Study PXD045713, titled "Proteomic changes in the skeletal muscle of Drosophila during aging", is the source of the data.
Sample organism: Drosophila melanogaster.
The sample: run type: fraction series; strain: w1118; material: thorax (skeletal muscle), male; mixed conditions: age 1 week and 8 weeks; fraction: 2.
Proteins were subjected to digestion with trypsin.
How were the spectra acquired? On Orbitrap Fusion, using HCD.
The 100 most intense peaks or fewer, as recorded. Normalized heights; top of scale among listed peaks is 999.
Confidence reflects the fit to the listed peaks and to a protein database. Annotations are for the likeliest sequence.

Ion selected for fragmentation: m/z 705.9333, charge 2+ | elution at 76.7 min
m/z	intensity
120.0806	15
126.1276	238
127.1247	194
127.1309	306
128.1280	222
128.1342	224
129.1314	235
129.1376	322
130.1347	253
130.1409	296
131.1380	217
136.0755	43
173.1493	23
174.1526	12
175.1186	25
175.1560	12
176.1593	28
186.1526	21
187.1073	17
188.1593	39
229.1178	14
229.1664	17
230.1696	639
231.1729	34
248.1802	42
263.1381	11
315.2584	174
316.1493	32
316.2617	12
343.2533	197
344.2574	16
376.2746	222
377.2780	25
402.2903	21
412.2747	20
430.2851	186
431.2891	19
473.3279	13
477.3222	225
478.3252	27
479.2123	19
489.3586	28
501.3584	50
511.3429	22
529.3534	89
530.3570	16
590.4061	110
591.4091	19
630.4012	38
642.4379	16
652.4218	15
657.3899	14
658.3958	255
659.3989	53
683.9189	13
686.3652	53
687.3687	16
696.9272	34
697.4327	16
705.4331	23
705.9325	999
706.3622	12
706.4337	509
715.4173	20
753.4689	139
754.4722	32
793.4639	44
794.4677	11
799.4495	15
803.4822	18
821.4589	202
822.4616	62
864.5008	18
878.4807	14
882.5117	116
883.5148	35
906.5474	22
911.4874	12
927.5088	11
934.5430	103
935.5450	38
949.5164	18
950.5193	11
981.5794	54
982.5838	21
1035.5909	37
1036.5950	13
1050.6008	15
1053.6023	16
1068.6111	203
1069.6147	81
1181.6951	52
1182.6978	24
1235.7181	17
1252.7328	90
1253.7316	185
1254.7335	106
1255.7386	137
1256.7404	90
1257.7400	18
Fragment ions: y1 +K[+229.1629] at 376.27 | y2 +T at 477.32 | y3 +I at 590.41 | y4 +Y at 753.47 | y5 +E at 882.51 | y6 +V at 981.58 | y7 +S at 1068.61 | b1 +[+229.1629]-I at 343.25 | b2 +S at 430.29 | b3 +V at 529.35 | b4 +E at 658.40 | b5 +Y at 821.46 | b6 +I at 934.54 | b7 +T at 1035.59 | y5-H2O at 864.50 | y7-H2O at 1050.60 | b2-H2O at 412.27 | b3-H2O at 511.34 | a1 at 315.26 | a2 at 402.29 | a3 at 501.36 | a4 at 630.40 | a5 at 793.46 | a6 at 906.55 | p-H2O++ at 696.93 | p++ at 705.93 | internal SV at 187.11 | internal VE at 229.12 | internal SVE at 316.15 | internal SVEY at 479.21 | Y immonium at 136.08 | cleaved tag at 230.17 | reporter at 126.13 | reporter at 127.12 | reporter at 127.13 | reporter at 128.13 | reporter at 128.13 | reporter at 129.13 | reporter at 129.14 | reporter at 130.13 | reporter at 130.14 | reporter at 131.14 | cleaved tag iso1 at 231.17 | a1 iso1 at 316.26 | b1 iso1 at 344.26 | y1 iso1 at 377.28 | b2 iso1 at 431.29 | y2 iso1 at 478.33 | b3 iso1 at 530.36 | y3 iso1 at 591.41 | b4 iso1 at 659.40 | p-H2O++ iso1 at 697.43 | p++ iso1 at 706.43 | y4 iso1 at 754.47 | a5 iso1 at 794.47 | b5 iso1 at 822.46 | y5 iso1 at 883.51 | b6 iso1 at 935.55 | y6 iso1 at 982.58 | b7 iso1 at 1036.60 | y7 iso1 at 1069.61
Likeliest peptide: [+229.1629]-ISVEYITK[+229.1629]
Chance of being right: 0.99
Calculated mass: 1409.8536 Da
Error: -1.1 ppm
Bond coverage: 7 of 7
Stretches of unproven order: none